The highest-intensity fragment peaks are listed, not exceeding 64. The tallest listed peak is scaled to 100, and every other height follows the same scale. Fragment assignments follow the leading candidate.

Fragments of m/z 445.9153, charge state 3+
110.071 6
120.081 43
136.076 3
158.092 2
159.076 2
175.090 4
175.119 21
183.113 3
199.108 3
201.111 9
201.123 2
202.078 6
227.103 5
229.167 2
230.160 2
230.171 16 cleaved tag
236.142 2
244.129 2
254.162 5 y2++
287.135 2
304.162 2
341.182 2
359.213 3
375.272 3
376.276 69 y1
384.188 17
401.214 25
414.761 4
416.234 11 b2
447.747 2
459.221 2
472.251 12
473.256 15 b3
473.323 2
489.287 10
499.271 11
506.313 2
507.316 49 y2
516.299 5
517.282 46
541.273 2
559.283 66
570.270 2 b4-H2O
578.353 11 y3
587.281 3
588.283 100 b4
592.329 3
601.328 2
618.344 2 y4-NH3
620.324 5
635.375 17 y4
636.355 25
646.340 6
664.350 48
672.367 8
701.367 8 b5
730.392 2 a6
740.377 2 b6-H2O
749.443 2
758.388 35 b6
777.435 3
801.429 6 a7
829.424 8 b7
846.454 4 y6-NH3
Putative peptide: (tmt)-GEGDLGAMK(tmt) (very strong)
Modifications: a TMT 6/10/11-plex tag on the N-terminus and a TMT 6/10/11-plex tag on K9
Monoisotopic mass: 1334.7270 Da
Precursor error: -2.2 ppm
Matched intensity: 45%
Bonds covered: 7 of 8
Source protein: Threonine--tRNA ligase (thrS, A0A411DN11)
Location: 617-625
Residues the ladder does not order: G1-E2

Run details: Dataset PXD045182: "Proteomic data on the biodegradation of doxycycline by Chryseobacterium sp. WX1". The sample derives from Chryseobacterium sp. P567. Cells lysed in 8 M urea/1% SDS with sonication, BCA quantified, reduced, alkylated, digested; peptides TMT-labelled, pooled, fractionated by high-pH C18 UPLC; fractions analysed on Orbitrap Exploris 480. Experimental condition: strain: WX1; material: cells; time: 24 h; medium: doxycycline degradation medium. Proteolytic enzyme: trypsin. Spectra were acquired by HCD fragmentation; the instrument was Orbitrap Exploris 480.